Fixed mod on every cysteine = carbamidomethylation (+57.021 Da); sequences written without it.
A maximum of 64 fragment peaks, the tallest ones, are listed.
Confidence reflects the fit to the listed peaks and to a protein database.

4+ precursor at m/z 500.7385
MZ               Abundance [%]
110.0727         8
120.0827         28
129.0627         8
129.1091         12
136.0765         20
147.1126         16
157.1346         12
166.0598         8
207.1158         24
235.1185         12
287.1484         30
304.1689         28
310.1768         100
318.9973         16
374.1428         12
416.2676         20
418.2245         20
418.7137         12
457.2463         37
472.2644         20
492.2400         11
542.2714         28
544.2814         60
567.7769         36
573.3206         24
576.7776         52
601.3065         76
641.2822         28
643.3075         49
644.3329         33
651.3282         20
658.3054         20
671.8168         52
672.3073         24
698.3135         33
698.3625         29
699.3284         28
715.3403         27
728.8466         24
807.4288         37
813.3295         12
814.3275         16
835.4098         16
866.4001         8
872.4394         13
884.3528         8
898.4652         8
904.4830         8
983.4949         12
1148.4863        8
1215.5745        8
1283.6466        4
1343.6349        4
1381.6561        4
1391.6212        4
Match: FRPAEPHFTSDGNSFYK
Conf.: very strong, 99%
Mods: none
Theoretical neutral mass: 1998.9224 Da
Precursor error: +1.2 ppm
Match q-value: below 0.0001
Neutral mass: 1998.925 Da
Assignments: y1 +K 147.1126 | y2 +Y 310.1768 | y3 +F 457.2463 | y4 +S 544.2814 | y6 +GN 715.3403 | b4 472.2644 | b5 +E 601.3065 | b6 +P 698.3625 | b7 +H 835.4098 | b9++ +FT 542.2714 | b11++ +SD 643.3075 | b12++ +G 671.8168 | b13++ +N 728.8466 | y5-NH3 641.2822 | y6-NH3 698.3135 | y7-NH3 813.3295 | y10-NH3 1148.4863 | b2-NH3 287.1484 | b10-H2O++ 576.7776 | a7 807.4288 | PH internal 235.1185 | imm. H 110.0727 | imm. F 120.0827 | imm. Y 136.0765

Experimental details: The sample material stems from Sus scrofa domesticus. Proteins were subjected to digestion with trypsin. The instrument used was TripleTOF 5600.